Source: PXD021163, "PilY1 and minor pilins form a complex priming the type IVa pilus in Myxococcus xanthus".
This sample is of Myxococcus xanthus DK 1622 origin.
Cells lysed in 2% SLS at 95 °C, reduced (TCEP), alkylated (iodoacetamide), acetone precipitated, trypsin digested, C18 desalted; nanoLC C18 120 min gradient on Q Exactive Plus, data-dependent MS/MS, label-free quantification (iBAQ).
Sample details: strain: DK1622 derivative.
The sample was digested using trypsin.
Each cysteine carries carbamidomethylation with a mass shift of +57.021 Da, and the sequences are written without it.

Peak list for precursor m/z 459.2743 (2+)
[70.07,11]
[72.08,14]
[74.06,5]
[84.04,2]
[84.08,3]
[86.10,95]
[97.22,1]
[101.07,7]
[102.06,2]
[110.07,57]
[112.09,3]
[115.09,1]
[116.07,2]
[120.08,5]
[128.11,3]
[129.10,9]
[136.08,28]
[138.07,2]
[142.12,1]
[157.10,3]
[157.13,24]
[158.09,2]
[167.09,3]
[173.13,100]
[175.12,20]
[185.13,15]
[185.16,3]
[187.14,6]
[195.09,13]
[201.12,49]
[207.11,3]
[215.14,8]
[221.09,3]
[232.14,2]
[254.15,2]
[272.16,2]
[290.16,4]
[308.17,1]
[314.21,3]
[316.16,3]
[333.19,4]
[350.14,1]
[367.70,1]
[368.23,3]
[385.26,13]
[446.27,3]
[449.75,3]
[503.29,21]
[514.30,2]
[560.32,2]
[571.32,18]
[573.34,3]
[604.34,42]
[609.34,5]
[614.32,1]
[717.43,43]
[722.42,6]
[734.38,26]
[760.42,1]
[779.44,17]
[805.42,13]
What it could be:
1. TVITGITGR (firm)
Mods: none
Formula: C39H72N12O13
Calculated monoisotopic mass: 916.5342 Da
Bonds covered: 7 of 8
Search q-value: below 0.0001
Source protein: 4-hydroxy-tetrahydrodipicolinate reductase (dapB, Q1CZV9)
Position in protein: 4-12
Species: Myxococcus xanthus
Observed mass: 916.534 Da
Order not shown by the fragments: T1-V2
Labelled peaks: 173.13 [a2] | 86.10 [imm. L/I] | 201.12 [b2] | 717.43 [y7] | 604.34 [y6] | 503.29 [y5] | 175.12 [y1] | 72.08 [imm. V] | 215.14 [IT internal] | 187.14 [IT-CO internal] | 74.06 [a1] | 333.19 [y3] | 316.16 [y3-NH3] | 314.21 [b3] | 446.27 [y4] | 112.09 [imm. R-NH3] | 232.14 [y2] | 158.09 [y1-NH3] | 254.15 [ITG-H2O internal] | 272.16 [ITG internal]
Looks chimeric with: LAYGEPLR, charge 2, m/z 459.76; its peaks: 185.13 [b2] | 385.26 [y3] | 514.30 [y4] | 571.32 [y5] | 734.38 [y6] | 805.42 [y7]